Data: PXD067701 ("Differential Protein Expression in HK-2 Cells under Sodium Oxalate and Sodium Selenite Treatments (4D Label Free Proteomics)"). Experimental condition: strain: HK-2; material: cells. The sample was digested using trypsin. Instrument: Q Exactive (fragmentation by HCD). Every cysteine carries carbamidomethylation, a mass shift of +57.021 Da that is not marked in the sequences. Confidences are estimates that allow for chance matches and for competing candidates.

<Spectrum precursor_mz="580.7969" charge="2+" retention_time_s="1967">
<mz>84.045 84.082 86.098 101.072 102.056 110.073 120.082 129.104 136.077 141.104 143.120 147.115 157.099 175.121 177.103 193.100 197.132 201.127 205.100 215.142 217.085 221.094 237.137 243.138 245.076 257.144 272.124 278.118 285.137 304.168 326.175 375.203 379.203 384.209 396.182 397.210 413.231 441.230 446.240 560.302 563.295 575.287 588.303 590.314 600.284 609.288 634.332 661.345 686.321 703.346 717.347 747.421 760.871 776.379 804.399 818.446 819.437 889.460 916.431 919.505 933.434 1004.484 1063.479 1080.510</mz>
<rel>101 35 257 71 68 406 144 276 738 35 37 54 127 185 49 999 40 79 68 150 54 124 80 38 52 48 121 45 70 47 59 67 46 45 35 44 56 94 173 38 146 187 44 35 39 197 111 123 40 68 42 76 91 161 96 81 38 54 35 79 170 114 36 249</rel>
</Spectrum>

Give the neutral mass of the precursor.
1159.579 Da = 2 × (m/z − 1.00728).

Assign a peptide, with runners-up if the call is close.
GVDLDAQTWR 99%

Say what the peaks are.
175.12 [y1], 590.31 [y4], 661.35 [y5], 776.38 [y6], 889.46 [y7], 1004.48 [y8], 157.10 [b2], 272.12 [b3], 129.10 [a2], 84.05 [imm. Q-NH3], 86.10 [imm. L/I], 101.07 [imm. Q]

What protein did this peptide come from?
Trifunctional purine biosynthetic protein adenosine-3 (GART, P22102), residues 699 to 708.

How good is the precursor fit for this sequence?
Expected m/z 580.7884; deviation +14.7 ppm.

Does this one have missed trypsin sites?
Missed sites: 0.

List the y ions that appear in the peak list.
y1, y4, y5, y6, y7 and y8.